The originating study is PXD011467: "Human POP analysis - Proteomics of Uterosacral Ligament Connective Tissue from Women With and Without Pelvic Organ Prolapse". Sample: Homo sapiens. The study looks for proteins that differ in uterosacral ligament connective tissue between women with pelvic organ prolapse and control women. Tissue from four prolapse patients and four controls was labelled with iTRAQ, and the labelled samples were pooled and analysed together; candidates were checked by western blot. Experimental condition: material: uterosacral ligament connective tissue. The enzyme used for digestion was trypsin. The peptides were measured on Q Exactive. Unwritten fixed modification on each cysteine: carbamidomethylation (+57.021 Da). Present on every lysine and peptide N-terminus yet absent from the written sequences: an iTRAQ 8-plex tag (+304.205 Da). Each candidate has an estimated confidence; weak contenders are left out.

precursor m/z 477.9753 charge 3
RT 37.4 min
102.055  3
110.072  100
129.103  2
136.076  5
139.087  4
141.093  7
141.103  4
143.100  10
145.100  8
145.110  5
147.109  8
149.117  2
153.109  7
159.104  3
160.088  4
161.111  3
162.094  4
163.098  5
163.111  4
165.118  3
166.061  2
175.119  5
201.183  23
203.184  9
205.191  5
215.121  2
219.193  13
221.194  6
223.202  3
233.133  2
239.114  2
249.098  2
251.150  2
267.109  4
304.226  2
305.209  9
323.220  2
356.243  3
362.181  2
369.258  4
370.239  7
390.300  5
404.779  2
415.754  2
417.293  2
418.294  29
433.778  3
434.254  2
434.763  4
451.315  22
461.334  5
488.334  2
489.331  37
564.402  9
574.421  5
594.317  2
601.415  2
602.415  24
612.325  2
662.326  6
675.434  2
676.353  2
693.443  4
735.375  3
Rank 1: LALHELK 98%
Modified residues: only the fixed ones
Monoisotopic mass: 1430.9071 Da
Precursor error: -2.1 ppm
Cleavages seen: 6 of 6
Taxon: Homo sapiens
Measured neutral mass: 1430.904 Da
Stretches of unproven order: none
Interpreted peaks: 102.055 (imm(E)); 110.072 (imm(H)); 239.114 (internal-HE-CO); 249.098 (internal-HE-H2O); 251.150 (internal-LH); 267.109 (internal-HE); 305.209 (whole tag); 370.239 (b4 2+); 390.300 (a1); 415.754 (y4 2+); 418.294 (b1); 434.763 (b5 2+); 451.315 (y1); 461.334 (a2); 489.331 (b2); 564.402 (y2); 574.421 (a3); 602.415 (b3); 675.434 (y3-H2O); 693.443 (y3)